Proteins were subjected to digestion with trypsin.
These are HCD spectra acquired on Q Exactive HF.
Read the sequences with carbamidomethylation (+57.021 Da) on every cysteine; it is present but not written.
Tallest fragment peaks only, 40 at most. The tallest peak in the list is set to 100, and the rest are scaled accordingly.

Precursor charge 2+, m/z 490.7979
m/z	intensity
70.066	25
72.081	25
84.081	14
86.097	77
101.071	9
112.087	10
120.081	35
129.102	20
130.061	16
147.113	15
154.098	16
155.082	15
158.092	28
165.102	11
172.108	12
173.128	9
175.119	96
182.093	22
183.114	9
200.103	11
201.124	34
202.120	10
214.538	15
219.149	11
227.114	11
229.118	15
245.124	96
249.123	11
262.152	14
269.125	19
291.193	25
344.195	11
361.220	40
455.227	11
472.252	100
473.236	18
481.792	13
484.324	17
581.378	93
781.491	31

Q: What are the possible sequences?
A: QASLPPVLR [near certain]

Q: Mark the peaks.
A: 70.066 Imm-P, 72.081 Imm-V, 86.097 Imm-L/I, 101.071 a(1), 112.087 Imm-R-NH3, 158.092 y(1)-NH3, 172.108 a(2), 173.128 int(SL-CO), 175.119 y(1), 182.093 b(2)-H2O, 183.114 int(SL-H2O), 200.103 b(2), 201.124 int(SL), 269.125 b(3)-H2O, 291.193 y(5)^2, 481.792 precursor-H2O^2, 484.324 y(4), 581.378 y(5), 781.491 y(7)

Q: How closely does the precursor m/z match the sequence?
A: Taking 490.7980 as the calculated m/z, the error equals -0.2 ppm.